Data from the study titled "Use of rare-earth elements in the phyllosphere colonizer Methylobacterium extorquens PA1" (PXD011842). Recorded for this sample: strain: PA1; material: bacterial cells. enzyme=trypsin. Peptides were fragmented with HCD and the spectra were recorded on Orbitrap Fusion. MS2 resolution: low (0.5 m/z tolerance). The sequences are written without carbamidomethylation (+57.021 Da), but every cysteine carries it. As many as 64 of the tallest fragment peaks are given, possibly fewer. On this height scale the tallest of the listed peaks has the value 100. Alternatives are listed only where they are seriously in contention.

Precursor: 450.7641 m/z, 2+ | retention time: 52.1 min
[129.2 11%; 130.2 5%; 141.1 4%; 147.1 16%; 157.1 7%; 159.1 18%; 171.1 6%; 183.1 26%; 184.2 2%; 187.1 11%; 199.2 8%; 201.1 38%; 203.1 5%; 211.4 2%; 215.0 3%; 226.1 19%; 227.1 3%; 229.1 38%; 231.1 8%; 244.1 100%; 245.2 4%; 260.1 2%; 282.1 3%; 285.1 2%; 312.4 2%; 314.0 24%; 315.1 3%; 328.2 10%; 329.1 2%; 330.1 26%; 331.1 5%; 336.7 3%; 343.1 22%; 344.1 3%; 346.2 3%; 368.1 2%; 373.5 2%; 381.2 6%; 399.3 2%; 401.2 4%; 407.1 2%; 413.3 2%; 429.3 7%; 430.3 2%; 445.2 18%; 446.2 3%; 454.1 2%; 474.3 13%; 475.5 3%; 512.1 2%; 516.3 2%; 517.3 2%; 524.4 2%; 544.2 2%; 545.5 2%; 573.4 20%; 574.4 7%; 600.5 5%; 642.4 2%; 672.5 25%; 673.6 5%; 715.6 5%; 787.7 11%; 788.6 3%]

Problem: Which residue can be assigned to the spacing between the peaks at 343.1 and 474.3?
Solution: They sit 131.2 apart, and that matches methionine (M) (residue mass 131.0).

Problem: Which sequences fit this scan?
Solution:
* LDVVMVPK (99%)

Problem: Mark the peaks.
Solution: 129.2: y1-H2O; 147.1: y1; 201.1: a2; 226.1: y2-H2O; 229.1: b2; 244.1: y2; 328.2: b3; 343.1: y3; 399.3: a4; 474.3: y4; 573.4: y5; 574.4: y5 M+1; 672.5: y6; 673.6: y6 M+1; 787.7: y7; 788.6: y7 M+1

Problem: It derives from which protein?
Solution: CoA ester lyase (BK022_25435, A0A1S1NV59), residues 117 to 124 (shared; other genes: 2).

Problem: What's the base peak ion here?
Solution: The signal at m/z 244.1 corresponds to y2, namely the last 2 residues (PK), charge 1+.